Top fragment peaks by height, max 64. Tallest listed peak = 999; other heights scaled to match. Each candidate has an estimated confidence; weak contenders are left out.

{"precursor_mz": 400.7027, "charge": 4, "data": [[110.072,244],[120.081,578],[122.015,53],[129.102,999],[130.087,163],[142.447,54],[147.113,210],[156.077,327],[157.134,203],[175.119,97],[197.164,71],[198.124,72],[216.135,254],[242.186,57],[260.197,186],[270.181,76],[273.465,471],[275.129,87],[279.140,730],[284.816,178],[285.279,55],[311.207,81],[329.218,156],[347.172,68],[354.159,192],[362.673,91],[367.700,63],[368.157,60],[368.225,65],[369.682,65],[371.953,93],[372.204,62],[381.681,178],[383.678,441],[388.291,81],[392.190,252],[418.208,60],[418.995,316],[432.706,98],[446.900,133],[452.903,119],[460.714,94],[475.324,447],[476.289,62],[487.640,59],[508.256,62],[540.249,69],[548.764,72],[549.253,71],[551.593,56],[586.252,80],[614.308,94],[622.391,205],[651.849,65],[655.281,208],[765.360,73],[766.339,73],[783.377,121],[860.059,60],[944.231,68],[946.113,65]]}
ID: KADRDQS(+79.97)PFSKIK [0.99]
Mods: phosphorylation on S7
Precursor error: -0.0 ppm
Matched intensity: 37%
Cleavages seen: 5 of 12
Source protein: Peptidyl-prolyl cis-trans isomerase G (PPIG, Q13427)
Protein positions: 681-693
Neutral mass: 1598.782 Da
Fragment annotation: 120.081: imm. F | 129.102: y1-H2O | 130.087: y1-NH3 | 147.113: y1 | 242.186: y2-H2O | 260.197: y2 | 311.207: int. SKI-H2O | 329.218: int. SKI | 388.291: y3 | 392.190: b7-H3PO4^2 | 475.324: y4 | 476.289: int. FSKI | 622.391: y5 | 651.849: y11-H3PO4^2 | 783.377: b7-H3PO4

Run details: The sample was sourced from Homo sapiens. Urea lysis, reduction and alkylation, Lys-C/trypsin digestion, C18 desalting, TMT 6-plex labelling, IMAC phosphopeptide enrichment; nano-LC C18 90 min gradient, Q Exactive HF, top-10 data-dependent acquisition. Sample details: material: cultured cells (cell line). The measurements were made on Q Exactive HF.